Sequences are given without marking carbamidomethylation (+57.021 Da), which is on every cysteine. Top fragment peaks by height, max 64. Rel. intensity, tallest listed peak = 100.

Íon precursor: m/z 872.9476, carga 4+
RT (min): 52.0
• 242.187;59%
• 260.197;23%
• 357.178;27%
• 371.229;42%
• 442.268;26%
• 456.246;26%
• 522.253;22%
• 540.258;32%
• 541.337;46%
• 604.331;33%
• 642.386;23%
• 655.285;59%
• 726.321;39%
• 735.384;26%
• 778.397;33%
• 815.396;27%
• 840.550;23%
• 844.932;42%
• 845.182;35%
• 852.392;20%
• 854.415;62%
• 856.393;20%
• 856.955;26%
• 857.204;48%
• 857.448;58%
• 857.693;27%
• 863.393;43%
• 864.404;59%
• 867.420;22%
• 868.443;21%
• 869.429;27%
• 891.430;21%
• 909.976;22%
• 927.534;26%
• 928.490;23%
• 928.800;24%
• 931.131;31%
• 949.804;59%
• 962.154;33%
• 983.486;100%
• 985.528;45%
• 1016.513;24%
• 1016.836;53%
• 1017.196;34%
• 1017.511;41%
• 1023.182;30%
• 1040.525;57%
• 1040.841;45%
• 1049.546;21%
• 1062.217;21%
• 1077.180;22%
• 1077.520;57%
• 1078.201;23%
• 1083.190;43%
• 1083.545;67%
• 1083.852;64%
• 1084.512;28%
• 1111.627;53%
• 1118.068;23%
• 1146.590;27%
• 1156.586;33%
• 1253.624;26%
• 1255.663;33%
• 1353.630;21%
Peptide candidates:
1. LKEAVTGGEVGDVHM(+15.99)MHIVSRDPSPPPVNYIK: 45%
2. LKEAVTGGEVGDVHMM(+15.99)HIVSRDPSPPPVNYIK: 45%
Source protein: Inositol 2-dehydrogenase (Esi_0022_0162, D8LIK6); Position in protein: 135-166; Species: Ectocarpus siliculosus; Measured neutral mass: 3487.761 Da
Peak labels, assuming the first: 260.197 (y2); 927.534 (y8); 1111.627 (y10); 735.384 (y13²⁺); 778.397 (y20³⁺); 949.804 (y26³⁺); 983.486 (y27³⁺); 1016.513 (y28³⁺); 1083.190 (y30³⁺); 242.187 (b2); 371.229 (b3); 442.268 (b4); 541.337 (b5); 642.386 (b6); 1156.586 (b12); 1255.663 (b13); 1077.180 (b30³⁺); 1040.525 (y18-NH3²⁺); 856.955 (prec-CH4SO⁴⁺); 868.443 (prec-H2O⁴⁺); 857.204 (prec-CH4SO⁴⁺ isotope); 857.448 (prec-CH4SO⁴⁺ 2nd isotope); 857.693 (prec-CH4SO⁴⁺ 3rd isotope); 1077.520 (b30³⁺ isotope)

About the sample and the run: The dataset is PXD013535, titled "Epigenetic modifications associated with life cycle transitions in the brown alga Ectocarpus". The sample is from Ectocarpus siliculosus. Recorded for this sample: strain: Ec32; material: histones from isolated nuclei; extract: acid-extracted histones, SDS-PAGE gel band, protease digest. The enzyme used for digestion was trypsin. MS2 spectra: HCD, acquired on Q Exactive HF-X.